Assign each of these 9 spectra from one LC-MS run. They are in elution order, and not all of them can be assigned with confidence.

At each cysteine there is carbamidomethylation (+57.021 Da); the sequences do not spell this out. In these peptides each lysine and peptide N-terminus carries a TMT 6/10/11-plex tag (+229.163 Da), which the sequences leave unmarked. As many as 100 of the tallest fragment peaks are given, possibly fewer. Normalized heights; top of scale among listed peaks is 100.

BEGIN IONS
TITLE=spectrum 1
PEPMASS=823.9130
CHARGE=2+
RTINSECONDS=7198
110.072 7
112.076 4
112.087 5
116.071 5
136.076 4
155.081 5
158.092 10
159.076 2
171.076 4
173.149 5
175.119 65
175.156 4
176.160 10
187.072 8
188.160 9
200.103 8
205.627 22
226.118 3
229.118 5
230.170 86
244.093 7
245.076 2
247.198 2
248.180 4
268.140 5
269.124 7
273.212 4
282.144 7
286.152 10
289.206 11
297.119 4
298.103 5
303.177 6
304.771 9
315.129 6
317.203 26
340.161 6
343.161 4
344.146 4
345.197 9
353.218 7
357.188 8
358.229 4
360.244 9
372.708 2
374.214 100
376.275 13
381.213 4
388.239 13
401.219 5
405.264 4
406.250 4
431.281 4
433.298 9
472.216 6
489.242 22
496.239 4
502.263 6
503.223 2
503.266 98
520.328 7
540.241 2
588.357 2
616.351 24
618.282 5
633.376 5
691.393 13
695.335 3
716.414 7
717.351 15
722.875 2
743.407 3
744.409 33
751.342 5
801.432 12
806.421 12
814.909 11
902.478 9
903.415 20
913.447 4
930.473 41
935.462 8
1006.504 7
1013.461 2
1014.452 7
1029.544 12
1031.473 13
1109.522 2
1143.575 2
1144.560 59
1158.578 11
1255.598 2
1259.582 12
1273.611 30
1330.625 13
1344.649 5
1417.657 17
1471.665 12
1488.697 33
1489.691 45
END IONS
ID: SADLQGEVEN[+0.9840]AQR - 0.99
Fragment ions: {"112.087": "imm. R-NH3", "158.092": "y1-NH3", "159.076": "internal-AD-CO", "175.119": "y1", "187.072": "internal-AD", "200.103": "internal-AQ", "229.118": "internal-DL", "230.170": "whole tag", "245.076": "internal-EN[+0.9840]", "286.152": "y2-NH3", "289.206": "a1", "297.119": "internal-QGE-H2O", "303.177": "y2", "315.129": "internal-QGE", "317.203": "b1", "344.146": "internal-VEN[+0.9840]", "357.188": "y3-NH3", "360.244": "a2", "374.214": "y3", "388.239": "b2", "472.216": "y4-NH3", "489.242": "y4", "503.266": "b3", "588.357": "a4", "616.351": "b4", "618.282": "y5", "716.414": "a5", "717.351": "y6", "744.409": "b5", "801.432": "b6", "814.909": "parent-H2O^2", "902.478": "a7", "903.415": "y8", "913.447": "b7-NH3", "930.473": "b7", "1013.461": "y9-H2O", "1014.452": "y9-NH3", "1029.544": "b8", "1031.473": "y9", "1144.560": "y10", "1158.578": "b9", "1255.598": "b10-H2O", "1259.582": "y11", "1273.611": "b10", "1330.625": "y12", "1344.649": "b11"}

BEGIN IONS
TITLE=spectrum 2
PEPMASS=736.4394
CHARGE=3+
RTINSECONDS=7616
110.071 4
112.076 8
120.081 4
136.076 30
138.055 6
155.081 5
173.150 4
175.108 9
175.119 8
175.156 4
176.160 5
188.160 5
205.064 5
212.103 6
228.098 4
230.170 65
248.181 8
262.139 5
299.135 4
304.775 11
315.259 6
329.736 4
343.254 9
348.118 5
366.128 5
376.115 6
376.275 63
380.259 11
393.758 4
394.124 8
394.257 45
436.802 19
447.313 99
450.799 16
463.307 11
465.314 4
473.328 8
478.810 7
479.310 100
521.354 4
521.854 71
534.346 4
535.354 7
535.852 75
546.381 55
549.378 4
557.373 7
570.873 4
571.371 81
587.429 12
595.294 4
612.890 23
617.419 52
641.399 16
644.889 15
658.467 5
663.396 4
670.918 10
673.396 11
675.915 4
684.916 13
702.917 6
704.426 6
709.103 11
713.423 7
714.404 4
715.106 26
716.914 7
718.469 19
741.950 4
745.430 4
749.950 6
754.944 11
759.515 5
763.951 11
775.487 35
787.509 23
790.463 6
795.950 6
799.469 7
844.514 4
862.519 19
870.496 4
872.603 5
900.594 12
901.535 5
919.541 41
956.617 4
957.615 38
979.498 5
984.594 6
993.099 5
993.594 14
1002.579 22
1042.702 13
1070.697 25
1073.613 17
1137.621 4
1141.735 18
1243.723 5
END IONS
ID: not identified

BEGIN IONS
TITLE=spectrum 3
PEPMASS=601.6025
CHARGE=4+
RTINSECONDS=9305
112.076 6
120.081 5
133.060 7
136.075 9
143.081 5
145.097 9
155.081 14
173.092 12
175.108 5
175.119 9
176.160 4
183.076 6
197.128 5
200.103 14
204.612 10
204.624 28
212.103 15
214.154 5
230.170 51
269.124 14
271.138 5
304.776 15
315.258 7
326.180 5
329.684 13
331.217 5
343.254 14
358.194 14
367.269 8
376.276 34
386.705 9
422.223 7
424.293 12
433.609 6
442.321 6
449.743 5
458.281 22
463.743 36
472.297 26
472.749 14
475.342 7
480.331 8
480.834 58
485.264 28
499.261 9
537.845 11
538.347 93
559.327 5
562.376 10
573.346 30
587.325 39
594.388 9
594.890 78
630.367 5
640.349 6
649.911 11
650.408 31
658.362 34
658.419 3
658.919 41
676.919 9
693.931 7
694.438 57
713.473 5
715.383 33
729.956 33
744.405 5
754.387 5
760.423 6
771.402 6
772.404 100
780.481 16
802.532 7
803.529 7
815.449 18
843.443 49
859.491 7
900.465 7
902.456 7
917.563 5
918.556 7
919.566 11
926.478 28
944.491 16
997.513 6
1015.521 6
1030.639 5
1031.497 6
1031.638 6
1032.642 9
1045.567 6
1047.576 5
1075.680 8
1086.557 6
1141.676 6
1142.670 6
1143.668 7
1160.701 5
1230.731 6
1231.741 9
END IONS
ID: LDEAGGATAAQIDLNKK at M+1 - 0.99
Fragment ions: {"143.081": "internal-AA", "145.097": "internal-AT-CO", "155.081": "internal-AT-H2O", "173.092": "internal-AT", "200.103": "internal-AQ", "230.170": "whole tag", "271.138": "internal-AAQ", "315.258": "a1", "343.254": "b1", "367.269": "y2^2", "376.276": "y1", "424.293": "y3^2", "458.281": "b2", "480.834": "y4^2", "538.347": "y5^2", "559.327": "a3", "587.325": "b3", "594.890": "y6^2", "630.367": "a4", "640.349": "b4-H2O", "649.911": "y7-H2O^2", "650.408": "y7-NH3^2", "658.362": "b4", "658.919": "y7^2", "694.438": "y8^2", "715.383": "b5", "729.956": "y9^2", "744.405": "a6", "754.387": "b6-H2O", "772.404": "b6", "780.481": "y10^2", "815.449": "a7", "843.443": "b7", "926.478": "b8-H2O", "944.491": "b8", "997.513": "b9-H2O", "1015.521": "b9", "1075.680": "y5", "1086.557": "b10"}

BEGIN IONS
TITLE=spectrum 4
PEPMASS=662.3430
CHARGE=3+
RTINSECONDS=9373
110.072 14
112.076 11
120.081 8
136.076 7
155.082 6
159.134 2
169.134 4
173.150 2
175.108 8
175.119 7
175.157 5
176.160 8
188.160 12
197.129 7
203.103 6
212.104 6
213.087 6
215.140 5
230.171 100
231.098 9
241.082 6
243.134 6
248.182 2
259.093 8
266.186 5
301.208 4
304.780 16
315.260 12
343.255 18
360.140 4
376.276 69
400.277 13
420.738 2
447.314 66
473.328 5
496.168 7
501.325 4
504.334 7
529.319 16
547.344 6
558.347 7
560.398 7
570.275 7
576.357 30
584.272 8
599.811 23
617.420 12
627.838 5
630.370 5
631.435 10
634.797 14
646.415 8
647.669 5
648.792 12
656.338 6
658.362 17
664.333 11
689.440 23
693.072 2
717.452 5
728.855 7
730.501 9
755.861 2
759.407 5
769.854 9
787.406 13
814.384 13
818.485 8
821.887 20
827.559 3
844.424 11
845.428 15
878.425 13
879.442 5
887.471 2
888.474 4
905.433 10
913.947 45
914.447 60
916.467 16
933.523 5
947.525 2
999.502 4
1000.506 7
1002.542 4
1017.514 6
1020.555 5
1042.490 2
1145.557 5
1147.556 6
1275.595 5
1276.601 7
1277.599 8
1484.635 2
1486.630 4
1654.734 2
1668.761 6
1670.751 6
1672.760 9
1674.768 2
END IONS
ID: LGEEEGATEELEAK with a sodium ion in place of a proton (+21.982 Da); the site is not settled - 0.90
Fragment ions: {"230.171": "whole tag", "315.260": "a1", "343.255": "b1", "376.276": "y1", "400.277": "b2", "447.314": "y2", "501.325": "a3", "529.319": "b3", "558.347": "y3-H2O", "576.357": "y3", "599.811": "y9^2", "630.370": "a4", "656.338": "parent-H2O^3", "658.362": "b4", "664.333": "y10^2", "689.440": "y4", "728.855": "y11^2", "759.407": "a5", "787.406": "b5", "818.485": "y5", "821.887": "y13^2", "844.424": "b6"}

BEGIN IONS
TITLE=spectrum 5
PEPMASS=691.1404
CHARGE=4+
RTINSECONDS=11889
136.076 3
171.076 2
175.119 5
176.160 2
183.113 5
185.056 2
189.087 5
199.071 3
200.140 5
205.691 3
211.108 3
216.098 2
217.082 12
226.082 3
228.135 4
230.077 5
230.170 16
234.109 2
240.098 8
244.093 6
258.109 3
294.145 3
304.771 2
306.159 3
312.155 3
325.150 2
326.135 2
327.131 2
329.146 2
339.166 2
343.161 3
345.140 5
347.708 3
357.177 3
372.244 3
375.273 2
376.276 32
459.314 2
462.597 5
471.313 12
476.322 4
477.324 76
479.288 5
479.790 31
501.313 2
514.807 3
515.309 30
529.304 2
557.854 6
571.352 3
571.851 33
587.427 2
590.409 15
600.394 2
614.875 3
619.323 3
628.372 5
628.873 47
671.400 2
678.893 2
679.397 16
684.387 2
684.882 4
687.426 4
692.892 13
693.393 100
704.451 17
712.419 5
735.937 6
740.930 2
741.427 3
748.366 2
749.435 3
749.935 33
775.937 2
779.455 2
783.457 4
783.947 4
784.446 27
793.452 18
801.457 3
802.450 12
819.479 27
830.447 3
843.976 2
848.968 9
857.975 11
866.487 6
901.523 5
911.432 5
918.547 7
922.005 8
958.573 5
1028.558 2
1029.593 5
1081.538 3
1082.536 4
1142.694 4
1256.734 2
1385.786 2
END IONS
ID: KQQDAINELSEQVDNLTK at M+1 - 0.99
Fragment ions: {"189.087": "internal-SE-CO", "199.071": "internal-SE-H2O", "200.140": "internal-IN-CO", "216.098": "internal-QD-CO", "217.082": "internal-SE", "228.135": "internal-IN", "230.077": "internal-DN", "230.170": "whole tag", "240.098": "internal-EQ-H2O", "244.093": "internal-QD", "258.109": "internal-EQ", "327.131": "internal-SEQ-H2O", "329.146": "internal-VDN", "339.166": "internal-INE-H2O", "343.161": "internal-QVD", "345.140": "internal-SEQ", "357.177": "internal-INE", "376.276": "y1", "459.314": "y2-H2O", "477.324": "y2", "479.790": "b4^2", "515.309": "b5^2", "571.851": "b6^2", "587.427": "b1", "590.409": "y3", "628.873": "b7^2", "684.387": "b8-H2O^2", "684.882": "b8-NH3^2", "687.426": "y4-NH3", "693.393": "b8^2", "704.451": "y4", "740.930": "b9-H2O^2", "741.427": "b9-NH3^2", "749.935": "b9^2", "784.446": "b10-H2O^2", "793.452": "b10^2", "802.450": "y5-NH3", "819.479": "y5", "848.968": "b11-H2O^2", "857.975": "b11^2", "901.523": "y6-NH3", "918.547": "y6", "922.005": "b12^2", "958.573": "b4", "1142.694": "b6", "1256.734": "b7", "1385.786": "b8"}

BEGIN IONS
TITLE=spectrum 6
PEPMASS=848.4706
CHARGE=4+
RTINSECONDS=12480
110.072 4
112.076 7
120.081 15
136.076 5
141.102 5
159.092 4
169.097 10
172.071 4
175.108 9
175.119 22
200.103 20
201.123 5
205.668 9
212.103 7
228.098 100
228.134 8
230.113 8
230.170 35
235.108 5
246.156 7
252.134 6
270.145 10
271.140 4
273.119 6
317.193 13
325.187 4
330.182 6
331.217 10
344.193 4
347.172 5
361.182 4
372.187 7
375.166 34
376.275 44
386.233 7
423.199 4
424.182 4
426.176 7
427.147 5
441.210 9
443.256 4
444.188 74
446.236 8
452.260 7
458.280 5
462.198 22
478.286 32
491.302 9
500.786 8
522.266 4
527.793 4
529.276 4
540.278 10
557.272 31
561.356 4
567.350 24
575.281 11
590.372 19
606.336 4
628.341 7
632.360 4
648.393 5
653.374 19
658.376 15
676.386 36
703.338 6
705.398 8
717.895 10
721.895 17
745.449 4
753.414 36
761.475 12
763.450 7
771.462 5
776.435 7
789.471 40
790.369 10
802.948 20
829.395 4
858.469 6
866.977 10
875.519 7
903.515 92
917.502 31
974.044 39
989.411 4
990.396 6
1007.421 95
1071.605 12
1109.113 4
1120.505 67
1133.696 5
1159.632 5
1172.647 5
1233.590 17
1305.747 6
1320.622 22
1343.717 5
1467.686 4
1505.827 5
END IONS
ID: TFPTINPATGNVITQVAEGDKADVDK at M+2 - 0.99
Fragment ions: {"120.081": "imm. F", "212.103": "internal-ATG-H2O", "230.113": "internal-ATG", "230.170": "whole tag", "246.156": "y2^2", "252.134": "internal-PAT-H2O", "270.145": "internal-PAT", "271.140": "internal-GNV", "273.119": "internal-TGN", "325.187": "internal-INP", "331.217": "b1", "372.187": "internal-TGNV", "376.275": "y1", "441.210": "internal-PATGN", "478.286": "b2", "491.302": "y2", "540.278": "internal-PATGNV", "567.350": "y6^2", "590.372": "y3", "648.393": "a4", "653.374": "y8^2", "658.376": "b4-H2O", "676.386": "b4", "705.398": "y4", "717.895": "y9^2", "753.414": "y10^2", "761.475": "a5", "771.462": "b5-H2O", "776.435": "y5", "789.471": "b5", "802.948": "y11^2", "858.469": "y12-NH3^2", "866.977": "y12^2", "875.519": "a6", "903.515": "b6", "917.502": "y13^2", "974.044": "y14^2", "1071.605": "b8", "1109.113": "y17^2", "1133.696": "y6", "1159.632": "y18^2", "1172.647": "b9", "1305.747": "y8", "1343.717": "b11", "1505.827": "y10"}

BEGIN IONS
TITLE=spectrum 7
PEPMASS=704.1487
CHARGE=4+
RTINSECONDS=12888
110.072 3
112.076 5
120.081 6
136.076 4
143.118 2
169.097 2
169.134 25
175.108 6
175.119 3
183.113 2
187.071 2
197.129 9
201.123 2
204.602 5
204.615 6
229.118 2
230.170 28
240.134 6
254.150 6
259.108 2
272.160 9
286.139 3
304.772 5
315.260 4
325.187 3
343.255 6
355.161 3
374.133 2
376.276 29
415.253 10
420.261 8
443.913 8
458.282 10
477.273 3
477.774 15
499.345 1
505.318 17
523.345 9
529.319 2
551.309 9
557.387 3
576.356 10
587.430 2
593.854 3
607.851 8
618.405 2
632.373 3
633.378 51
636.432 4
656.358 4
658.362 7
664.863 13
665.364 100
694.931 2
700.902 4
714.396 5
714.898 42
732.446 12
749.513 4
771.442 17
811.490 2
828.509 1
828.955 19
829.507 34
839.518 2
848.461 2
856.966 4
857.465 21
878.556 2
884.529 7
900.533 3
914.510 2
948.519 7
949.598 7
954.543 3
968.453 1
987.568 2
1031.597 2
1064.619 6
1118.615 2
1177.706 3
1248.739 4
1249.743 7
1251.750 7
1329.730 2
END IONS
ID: KHDDFLDVLN[+0.9840]GLSAPVGAEK - 0.90
Fragment ions: {"110.072": "imm. H", "120.081": "imm. F", "169.097": "internal-AP", "169.134": "internal-PV-CO", "183.113": "internal-LS-H2O", "197.129": "internal-PV", "201.123": "internal-LS", "229.118": "internal-LD", "230.170": "whole tag", "254.150": "internal-PVG", "272.160": "internal-LSA", "286.139": "internal-LN[+0.9840]G", "325.187": "internal-APVG", "376.276": "y1", "415.253": "y6^2", "420.261": "b3^2", "443.913": "b7^3", "477.774": "b4^2", "505.318": "y2", "551.309": "b5^2", "576.356": "y3", "587.430": "b1", "607.851": "b6^2", "633.378": "y4", "656.358": "b7-H2O^2", "665.364": "b7^2", "714.898": "b8^2", "732.446": "y5", "771.442": "b9^2", "811.490": "y6-H2O", "828.955": "b10^2", "829.507": "y6", "839.518": "b3", "848.461": "b11-H2O^2", "857.465": "b11^2", "900.533": "y7", "948.519": "b13-H2O^2", "954.543": "b4", "987.568": "y8", "1329.730": "b7"}

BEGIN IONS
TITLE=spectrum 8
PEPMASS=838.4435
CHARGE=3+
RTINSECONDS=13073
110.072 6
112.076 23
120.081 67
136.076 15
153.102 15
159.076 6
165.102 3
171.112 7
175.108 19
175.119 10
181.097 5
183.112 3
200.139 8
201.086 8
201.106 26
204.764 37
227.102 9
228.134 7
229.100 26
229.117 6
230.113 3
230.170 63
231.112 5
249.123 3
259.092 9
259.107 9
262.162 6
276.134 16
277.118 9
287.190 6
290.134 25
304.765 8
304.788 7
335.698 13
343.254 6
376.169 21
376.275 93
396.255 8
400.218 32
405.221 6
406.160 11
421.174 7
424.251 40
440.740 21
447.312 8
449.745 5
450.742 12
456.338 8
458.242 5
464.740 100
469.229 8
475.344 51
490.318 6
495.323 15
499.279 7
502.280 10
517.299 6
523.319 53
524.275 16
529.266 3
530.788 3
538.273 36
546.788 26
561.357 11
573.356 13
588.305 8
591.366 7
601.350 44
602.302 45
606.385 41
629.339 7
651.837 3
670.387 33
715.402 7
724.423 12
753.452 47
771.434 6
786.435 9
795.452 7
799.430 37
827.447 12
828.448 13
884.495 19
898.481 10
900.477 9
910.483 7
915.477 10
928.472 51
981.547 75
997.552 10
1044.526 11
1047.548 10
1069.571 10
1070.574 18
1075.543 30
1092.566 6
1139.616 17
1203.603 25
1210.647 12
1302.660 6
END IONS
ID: GHVFEEFQVAGTPMFMVK at M+1 - 0.99
Fragment ions: {"110.072": "imm. H", "120.081": "imm. F", "159.076": "internal-GT", "171.112": "internal-VA", "200.139": "internal-QV-CO", "201.106": "internal-PM-CO", "228.134": "internal-QV", "229.100": "internal-PM", "230.113": "internal-AGT", "230.170": "whole tag", "249.123": "internal-FE-CO", "259.092": "internal-EE", "259.107": "internal-FE-H2O", "262.162": "b3^2", "276.134": "internal-FQ", "277.118": "internal-FE", "287.190": "b1", "335.698": "b4^2", "376.169": "internal-PMF", "376.275": "y1", "396.255": "a2", "400.218": "b5^2", "406.160": "internal-FEE", "424.251": "b2", "464.740": "b6^2", "475.344": "y2", "495.323": "a3", "523.319": "b3", "529.266": "b7-H2O^2", "538.273": "b7^2", "602.302": "b8^2", "606.385": "y3", "651.837": "b9^2", "670.387": "b4", "753.452": "y4", "771.434": "a5", "799.430": "b5", "884.495": "y5", "900.477": "a6", "928.472": "b6", "981.547": "y6", "1047.548": "a7", "1075.543": "b7", "1139.616": "y8", "1203.603": "b8", "1210.647": "y9", "1302.660": "b9"}

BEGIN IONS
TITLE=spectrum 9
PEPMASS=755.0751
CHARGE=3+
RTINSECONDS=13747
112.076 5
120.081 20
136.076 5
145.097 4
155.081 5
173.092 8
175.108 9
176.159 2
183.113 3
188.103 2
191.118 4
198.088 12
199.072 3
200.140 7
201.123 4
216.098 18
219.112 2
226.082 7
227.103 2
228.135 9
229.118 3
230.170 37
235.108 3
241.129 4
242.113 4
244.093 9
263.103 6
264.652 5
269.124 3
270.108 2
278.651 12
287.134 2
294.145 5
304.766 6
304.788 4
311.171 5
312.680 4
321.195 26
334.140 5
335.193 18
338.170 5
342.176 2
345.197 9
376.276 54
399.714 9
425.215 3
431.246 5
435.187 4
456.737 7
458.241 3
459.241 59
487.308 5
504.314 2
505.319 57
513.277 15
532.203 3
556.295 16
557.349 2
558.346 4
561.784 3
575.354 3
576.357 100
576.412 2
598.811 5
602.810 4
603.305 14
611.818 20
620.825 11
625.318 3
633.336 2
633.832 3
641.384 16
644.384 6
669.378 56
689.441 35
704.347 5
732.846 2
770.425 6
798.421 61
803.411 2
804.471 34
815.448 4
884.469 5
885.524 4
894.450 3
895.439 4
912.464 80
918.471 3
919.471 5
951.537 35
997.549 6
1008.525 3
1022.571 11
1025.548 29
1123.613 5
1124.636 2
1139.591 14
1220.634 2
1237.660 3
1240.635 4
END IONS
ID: DNPIENLNTAFDIAEK at M+1 - 0.99
Fragment ions: {"120.081": "imm. F", "145.097": "internal-TA-CO", "155.081": "internal-TA-H2O", "173.092": "internal-TA", "188.103": "internal-NT-CO", "191.118": "internal-AF-CO", "198.088": "internal-NT-H2O", "200.140": "internal-NL-CO", "201.123": "internal-DI-CO", "216.098": "internal-NT", "219.112": "internal-AF", "226.082": "internal-EN-H2O", "228.135": "internal-NL", "229.118": "internal-DI", "230.170": "whole tag", "235.108": "internal-FD-CO", "244.093": "internal-EN", "263.103": "internal-FD", "269.124": "internal-NTA-H2O", "287.134": "internal-NTA", "334.140": "internal-AFD", "342.176": "internal-NLN", "345.197": "b1", "376.276": "y1", "431.246": "a2", "435.187": "internal-TAFD", "459.241": "b2", "487.308": "y2-H2O", "505.319": "y2", "556.295": "b3", "558.346": "y3-H2O", "576.357": "y3", "641.384": "a4", "669.378": "b4", "689.441": "y4", "770.425": "a5", "798.421": "b5", "804.471": "y5", "884.469": "a6", "894.450": "b6-H2O", "895.439": "b6-NH3", "912.464": "b6", "951.537": "y6", "997.549": "a7", "1008.525": "b7-NH3", "1022.571": "y7", "1025.548": "b7", "1123.613": "y8", "1139.591": "b8", "1220.634": "y9-NH3", "1237.660": "y9", "1240.635": "b9"}

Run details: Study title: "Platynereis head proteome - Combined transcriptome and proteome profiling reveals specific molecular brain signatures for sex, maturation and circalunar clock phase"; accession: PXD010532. The sample was prepared from Platynereis dumerilii. Peptides were produced with trypsin as the protease. Instrument and fragmentation method: Q Exactive, HCD.